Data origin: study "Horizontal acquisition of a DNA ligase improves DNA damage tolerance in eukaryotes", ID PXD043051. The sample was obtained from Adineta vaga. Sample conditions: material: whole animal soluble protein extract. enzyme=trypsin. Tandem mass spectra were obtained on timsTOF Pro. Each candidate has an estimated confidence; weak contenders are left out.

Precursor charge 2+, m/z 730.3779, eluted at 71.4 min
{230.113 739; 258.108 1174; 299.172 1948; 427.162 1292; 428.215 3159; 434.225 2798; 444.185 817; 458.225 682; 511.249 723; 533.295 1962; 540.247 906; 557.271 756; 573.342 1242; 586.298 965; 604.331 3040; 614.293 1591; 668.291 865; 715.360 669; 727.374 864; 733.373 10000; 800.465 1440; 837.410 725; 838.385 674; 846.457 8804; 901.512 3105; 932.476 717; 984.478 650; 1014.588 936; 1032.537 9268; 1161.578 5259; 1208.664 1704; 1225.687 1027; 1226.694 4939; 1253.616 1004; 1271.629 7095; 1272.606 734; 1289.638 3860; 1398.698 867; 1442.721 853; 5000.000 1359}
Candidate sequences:
#1 AAREWIEAVTGEK | confident
Modified residues: none
Molecular formula: C64H102N18O21
Calculated monoisotopic mass: 1458.7467 Da
Precursor mass error: -3.7 ppm
Intensity explained: 46%
Cleavages seen: 7 of 12
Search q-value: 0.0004
Precursor neutral mass: 1458.741 Da
Order not shown by the fragments: A1-R3, T10-K13
Ions assigned: y4 (434.225); y5 (533.295); y6 (604.331); y7-H2O (715.360); y7 (733.373); y8 (846.457); y9 (1032.537); y10 (1161.578)